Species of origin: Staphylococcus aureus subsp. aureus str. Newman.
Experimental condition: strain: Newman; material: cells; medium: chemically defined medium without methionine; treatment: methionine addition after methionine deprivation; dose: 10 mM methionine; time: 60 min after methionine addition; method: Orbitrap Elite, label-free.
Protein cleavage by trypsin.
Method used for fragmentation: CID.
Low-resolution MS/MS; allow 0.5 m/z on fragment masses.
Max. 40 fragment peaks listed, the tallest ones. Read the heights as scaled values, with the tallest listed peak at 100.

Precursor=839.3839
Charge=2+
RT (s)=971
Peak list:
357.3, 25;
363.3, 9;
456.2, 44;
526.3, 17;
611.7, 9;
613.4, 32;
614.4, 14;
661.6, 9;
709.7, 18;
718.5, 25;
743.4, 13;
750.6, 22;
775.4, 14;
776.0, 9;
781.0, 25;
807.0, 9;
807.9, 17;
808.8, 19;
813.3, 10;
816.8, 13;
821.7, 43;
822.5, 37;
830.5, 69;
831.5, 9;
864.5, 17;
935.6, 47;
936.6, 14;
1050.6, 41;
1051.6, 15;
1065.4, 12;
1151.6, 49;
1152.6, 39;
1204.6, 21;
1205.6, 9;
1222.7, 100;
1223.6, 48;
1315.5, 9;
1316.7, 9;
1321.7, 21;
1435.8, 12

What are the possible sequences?
(cam)-ANNVATDANHSYTSR (prob. 0.90)

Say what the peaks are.
y3	363.3
y4	526.3
y5	613.4
y6	750.6
y7	864.5
y8	935.6
y9	1050.6
y10	1151.6
y11	1222.7
y12	1321.7
y12++	661.6
y13	1435.8
y13++	718.5
y14++	775.4
b3	357.3
b4	456.2
b7	743.4
b10	1065.4
y11-H2O	1204.6
prec-H2O++	830.5
y5 isotope	614.4
y8 isotope	936.6
y9 isotope	1051.6
y11 isotope	1223.6

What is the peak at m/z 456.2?
The peak at m/z 456.2 is b4: the first 4 residues (ANNV), charge 1+.

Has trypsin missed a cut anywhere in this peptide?
None were missed.

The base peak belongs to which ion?
The peak at m/z 1222.7 is assigned to y11, which represents the last 11 residues (ATDANHSYTSR), charge 1+.

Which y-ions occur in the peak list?
y3, y4, y5, y6, y7, y8, y9, y10, y11, y12, y13 and y14.